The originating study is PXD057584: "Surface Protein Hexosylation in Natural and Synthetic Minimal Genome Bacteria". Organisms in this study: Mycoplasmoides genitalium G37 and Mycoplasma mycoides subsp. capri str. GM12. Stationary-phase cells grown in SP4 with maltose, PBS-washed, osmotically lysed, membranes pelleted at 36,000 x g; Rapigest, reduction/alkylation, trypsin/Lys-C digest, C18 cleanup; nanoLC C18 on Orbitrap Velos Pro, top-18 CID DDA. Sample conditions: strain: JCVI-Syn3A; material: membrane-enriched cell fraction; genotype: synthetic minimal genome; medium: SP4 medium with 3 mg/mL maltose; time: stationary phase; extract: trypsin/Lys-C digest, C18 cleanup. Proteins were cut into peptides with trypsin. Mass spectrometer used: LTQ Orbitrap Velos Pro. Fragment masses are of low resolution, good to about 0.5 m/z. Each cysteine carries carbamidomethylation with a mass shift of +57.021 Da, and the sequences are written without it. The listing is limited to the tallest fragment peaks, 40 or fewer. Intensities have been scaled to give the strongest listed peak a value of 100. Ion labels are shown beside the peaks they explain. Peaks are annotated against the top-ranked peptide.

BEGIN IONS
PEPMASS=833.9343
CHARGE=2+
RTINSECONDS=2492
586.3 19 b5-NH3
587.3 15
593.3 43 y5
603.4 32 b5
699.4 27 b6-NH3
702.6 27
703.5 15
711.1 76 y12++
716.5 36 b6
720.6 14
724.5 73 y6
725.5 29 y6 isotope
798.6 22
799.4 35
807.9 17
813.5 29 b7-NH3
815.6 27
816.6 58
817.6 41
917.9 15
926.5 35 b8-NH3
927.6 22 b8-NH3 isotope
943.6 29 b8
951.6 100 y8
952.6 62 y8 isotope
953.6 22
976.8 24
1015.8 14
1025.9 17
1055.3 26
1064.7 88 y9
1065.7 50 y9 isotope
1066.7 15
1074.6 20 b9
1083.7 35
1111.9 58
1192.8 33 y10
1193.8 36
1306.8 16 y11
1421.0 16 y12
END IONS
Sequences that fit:
* FVNNQINIMFEGIK [very high]
Chemical formula: C76H119N19O21S; Monoisotopic mass: 1665.8549 Da; Precursor mass error: -0.5 ppm; Cleavages seen: 7 of 13; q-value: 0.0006; Observed mass: 1665.854 Da; Termini: one end was not made by the enzyme; Residues the ladder does not order: F1-V2, N7-I8, F10-K14